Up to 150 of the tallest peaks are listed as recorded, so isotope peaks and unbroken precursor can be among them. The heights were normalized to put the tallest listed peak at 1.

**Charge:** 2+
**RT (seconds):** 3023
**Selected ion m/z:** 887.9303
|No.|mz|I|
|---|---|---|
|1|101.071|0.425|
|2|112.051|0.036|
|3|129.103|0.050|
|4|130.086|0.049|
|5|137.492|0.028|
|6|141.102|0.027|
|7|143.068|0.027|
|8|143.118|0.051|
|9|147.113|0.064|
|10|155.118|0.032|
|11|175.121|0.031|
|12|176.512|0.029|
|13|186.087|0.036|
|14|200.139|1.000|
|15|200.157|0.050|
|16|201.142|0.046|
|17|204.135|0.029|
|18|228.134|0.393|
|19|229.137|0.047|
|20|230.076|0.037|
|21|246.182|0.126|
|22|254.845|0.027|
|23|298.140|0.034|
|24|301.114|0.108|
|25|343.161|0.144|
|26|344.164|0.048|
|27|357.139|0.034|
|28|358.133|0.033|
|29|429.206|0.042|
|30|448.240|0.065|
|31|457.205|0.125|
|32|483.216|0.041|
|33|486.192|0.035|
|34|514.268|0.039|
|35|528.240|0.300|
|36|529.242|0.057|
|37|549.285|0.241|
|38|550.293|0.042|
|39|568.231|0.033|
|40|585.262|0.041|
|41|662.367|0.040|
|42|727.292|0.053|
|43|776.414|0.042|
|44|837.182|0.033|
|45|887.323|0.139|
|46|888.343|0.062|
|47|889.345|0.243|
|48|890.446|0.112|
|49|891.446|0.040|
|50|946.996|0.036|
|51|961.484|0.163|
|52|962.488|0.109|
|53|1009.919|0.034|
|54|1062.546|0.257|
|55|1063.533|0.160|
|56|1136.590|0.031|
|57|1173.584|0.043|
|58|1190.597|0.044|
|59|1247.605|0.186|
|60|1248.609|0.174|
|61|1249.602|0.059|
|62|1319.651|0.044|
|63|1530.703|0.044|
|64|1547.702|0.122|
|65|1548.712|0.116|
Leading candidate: (+57.02)-AVDNAGQTANNITSDVK
Estimated probability: 70%
Precursor neutral mass: 1773.846 Da
Explained peaks: 147.113 [y1], 246.182 [y2], 448.240 [y4], 549.285 [y5], 662.367 [y6], 776.414 [y7], 890.446 [y8], 961.484 [y9], 1062.546 [y10], 1190.597 [y11], 1247.605 [y12], 1547.702 [y15], 228.134 [b2], 343.161 [b3], 457.205 [b4], 528.240 [b5], 585.262 [b6], 129.103 [y1-H2O], 130.086 [y1-NH3], 1173.584 [y11-NH3], 1530.703 [y15-NH3], 568.231 [b6-NH3], 101.071 [a1], 200.139 [a2], 429.206 [a4], 186.087 [int NA], 230.076 [int DN], 301.114 [int DNA], 358.133 [int DNAG], 201.142 [a2 M+1], 229.137 [b2 M+1], 344.164 [b3 M+1], 529.242 [b5 M+1], 550.293 [y5 M+1], 891.446 [y8 M+1], 962.488 [y9 M+1], 1248.609 [y12 M+1], 1249.602 [y12 M+2], 1548.712 [y15 M+1]

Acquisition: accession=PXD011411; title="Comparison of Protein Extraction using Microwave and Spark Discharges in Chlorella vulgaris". The sample is from Chlorella vulgaris. Recorded for this sample: material: whole cells; treatment: spark discharge; extract: pellet; time: directly processed. The digesting enzyme was trypsin. The measurements used Q Exactive as the mass spectrometer and HCD for fragmentation.